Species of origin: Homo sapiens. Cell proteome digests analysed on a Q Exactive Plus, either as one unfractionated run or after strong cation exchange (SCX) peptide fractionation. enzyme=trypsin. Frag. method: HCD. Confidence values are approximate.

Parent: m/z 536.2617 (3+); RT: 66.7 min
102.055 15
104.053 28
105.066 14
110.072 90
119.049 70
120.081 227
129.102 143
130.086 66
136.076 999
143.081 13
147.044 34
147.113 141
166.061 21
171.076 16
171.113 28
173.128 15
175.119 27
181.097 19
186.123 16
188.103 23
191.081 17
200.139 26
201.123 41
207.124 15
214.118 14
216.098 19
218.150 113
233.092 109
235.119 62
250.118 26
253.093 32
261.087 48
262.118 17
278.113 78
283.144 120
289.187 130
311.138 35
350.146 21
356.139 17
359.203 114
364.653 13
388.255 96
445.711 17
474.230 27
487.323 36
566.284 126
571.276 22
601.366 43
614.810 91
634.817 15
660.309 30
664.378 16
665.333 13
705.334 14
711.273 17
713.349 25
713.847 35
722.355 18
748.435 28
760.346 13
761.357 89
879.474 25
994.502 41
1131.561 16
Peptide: YNTPHDMFNVVAAK
Estimated confidence: very high
Modifications: none | Molecular formula: C72H107N19O21S | Monoisotopic mass: 1605.7610 Da | Precursor error: +1.4 ppm | Bond coverage: 13 of 13 | Taxon: Homo sapiens | Stretches of unproven order: none
Assignments: 104.053 is M immonium; 110.072 is H immonium; 120.081 is F immonium; 129.102 is y1-H2O; 130.086 is y1-NH3; 136.076 is Y immonium; 143.081 is internal AA; 147.113 is y1; 171.113 is internal VA; 186.123 is internal NV-CO; 188.103 is internal NT-CO; 200.139 is y2-H2O; 201.123 is y2-NH3; 207.124 is internal PH-CO; 214.118 is internal NV; 216.098 is internal NT; 218.150 is y2; 235.119 is internal PH; 250.118 is a2; 253.093 is internal HD; 261.087 is b2-NH3; 262.118 is internal FN; 278.113 is b2; 289.187 is y3; 350.146 is internal PHD; 356.139 is b6-NH3^2+; 364.653 is b6^2+; 388.255 is y4; 487.323 is y5; 566.284 is y10^2+; 601.366 is y6; 614.810 is y11^2+; 665.333 is y12^2+; 711.273 is b6-NH3; 713.349 is y13-H2O^2+; 713.847 is y13-NH3^2+; 722.355 is y13^2+; 748.435 is y7; 879.474 is y8; 994.502 is y9; 1131.561 is y10